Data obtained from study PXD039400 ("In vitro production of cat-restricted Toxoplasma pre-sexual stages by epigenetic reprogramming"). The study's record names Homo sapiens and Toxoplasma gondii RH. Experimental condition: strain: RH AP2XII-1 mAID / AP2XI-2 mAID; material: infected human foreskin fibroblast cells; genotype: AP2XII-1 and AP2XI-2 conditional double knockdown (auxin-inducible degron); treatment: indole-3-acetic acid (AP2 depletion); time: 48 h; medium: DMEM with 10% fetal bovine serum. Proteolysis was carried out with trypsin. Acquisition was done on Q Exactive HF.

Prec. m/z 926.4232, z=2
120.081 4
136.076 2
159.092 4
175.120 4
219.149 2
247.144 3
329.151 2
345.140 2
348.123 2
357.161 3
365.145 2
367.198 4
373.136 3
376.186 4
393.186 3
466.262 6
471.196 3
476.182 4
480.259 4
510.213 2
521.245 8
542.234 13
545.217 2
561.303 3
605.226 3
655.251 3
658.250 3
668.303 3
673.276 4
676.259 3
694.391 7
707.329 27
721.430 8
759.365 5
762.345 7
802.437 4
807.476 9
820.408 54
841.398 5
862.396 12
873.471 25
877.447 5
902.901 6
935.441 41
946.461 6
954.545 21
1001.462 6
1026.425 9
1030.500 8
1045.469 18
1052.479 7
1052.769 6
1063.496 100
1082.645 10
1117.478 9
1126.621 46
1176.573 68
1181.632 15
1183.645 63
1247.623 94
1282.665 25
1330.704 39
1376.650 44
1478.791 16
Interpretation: MTDQEAIQDLWQW[Dioxidation]R
How sure: 90%
Not ruled out: none close
Formula: C80H118N22O27S; Mass error: +3.3 ppm; Explained intensity: 52%; Backbone bonds with an ion: 11 of 13; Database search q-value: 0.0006; Source protein: Nucleophosmin (NPM1, P06748); Residues: 278-291; Stretches of unproven order: M1-D3
Peak assignments: 1063.496 -> y7, 1247.623 -> y9, 1176.573 -> y8, 820.408 -> y5, 1376.650 -> y10, 935.441 -> y6, 707.329 -> y4, 1045.469 -> y7-H2O, 521.245 -> y3, 159.092 -> imm(W), 476.182 -> b4, 175.120 -> y1, 393.186 -> y2, 605.226 -> b5, 658.250 -> b6-H2O, 373.136 -> internal DQE, 676.259 -> b6, 348.123 -> b3, 345.140 -> internal TDQ